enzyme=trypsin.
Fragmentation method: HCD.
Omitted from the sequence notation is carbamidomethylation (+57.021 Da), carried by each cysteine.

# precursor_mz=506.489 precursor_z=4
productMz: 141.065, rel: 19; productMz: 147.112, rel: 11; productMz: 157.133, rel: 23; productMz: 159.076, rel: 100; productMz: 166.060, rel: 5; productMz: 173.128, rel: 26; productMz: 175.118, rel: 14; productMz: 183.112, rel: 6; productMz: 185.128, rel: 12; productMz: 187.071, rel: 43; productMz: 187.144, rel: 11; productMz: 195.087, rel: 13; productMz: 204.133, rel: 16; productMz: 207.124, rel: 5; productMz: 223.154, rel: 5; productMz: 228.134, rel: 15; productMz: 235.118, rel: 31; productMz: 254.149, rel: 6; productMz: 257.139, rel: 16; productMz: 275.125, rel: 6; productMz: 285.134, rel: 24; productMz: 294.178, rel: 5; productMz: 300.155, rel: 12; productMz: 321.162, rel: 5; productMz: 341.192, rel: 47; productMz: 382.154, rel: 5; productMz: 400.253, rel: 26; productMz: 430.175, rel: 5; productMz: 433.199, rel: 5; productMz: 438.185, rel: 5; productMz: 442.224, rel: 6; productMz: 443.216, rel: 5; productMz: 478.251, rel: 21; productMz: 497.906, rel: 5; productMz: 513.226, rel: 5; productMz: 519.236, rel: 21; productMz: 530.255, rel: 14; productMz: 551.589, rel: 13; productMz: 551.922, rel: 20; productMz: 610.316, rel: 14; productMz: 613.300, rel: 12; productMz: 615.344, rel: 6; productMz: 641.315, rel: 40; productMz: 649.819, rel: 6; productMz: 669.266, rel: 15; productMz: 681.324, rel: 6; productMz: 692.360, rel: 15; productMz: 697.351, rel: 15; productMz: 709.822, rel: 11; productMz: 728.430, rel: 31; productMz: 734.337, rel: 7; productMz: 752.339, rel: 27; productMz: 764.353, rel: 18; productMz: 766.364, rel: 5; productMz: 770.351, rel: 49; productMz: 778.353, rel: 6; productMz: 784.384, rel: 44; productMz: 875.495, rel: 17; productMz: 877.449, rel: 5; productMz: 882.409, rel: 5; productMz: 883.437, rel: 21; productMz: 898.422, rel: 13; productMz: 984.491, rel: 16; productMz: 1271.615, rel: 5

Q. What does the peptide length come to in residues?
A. Residue count: 18.

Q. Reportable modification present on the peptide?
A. Yes. What should be reported: oxidation on M7.

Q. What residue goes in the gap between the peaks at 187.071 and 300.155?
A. The step is 113.084; leucine or isoleucine (L/I) has residue mass 113.084 and matches it.

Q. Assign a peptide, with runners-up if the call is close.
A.
1) DALAPHM[Oxidation]SAETLEYHHGK | secure, 99%

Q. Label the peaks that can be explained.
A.
m/z 159.076: a(2)+
m/z 770.351: y(6)+
m/z 341.192: y(3)+
m/z 187.071: b(2)+
m/z 641.315: y(5)+
m/z 235.118: PH internal
m/z 752.339: b(7)+
m/z 157.133: AL-CO internal
m/z 478.251: y(4)+
m/z 883.437: y(7)+
m/z 519.236: y(13)+++
m/z 551.922: y(14)+++ isotope
m/z 984.491: y(8)+
m/z 204.133: y(2)+
m/z 669.266: PHM[Oxidation]SAE internal
m/z 551.589: y(14)+++
m/z 195.087: HG internal
m/z 185.128: AL internal
m/z 300.155: b(3)+
m/z 147.112: y(1)+
m/z 709.822: y(12)++
m/z 734.337: b(7)-H2O+
m/z 778.353: y(13)++
m/z 275.125: HH internal
m/z 442.224: y(7)++
m/z 382.154: PHM[Oxidation] internal
m/z 438.185: YHH internal
m/z 207.124: PH-CO internal
m/z 1271.615: y(11)+
m/z 321.162: y(5)++
m/z 430.175: EYH internal

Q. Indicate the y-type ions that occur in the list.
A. y1, y2, y3, y4, y5, y6, y7, y8, y11, y12, y13 and y14.

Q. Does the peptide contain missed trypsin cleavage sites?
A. Missed sites: 0.

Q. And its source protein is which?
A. Superoxide dismutase (B9G79_07175, A0A1Z3N7C8, Bdellovibrio bacteriovorus), residues 13 to 30.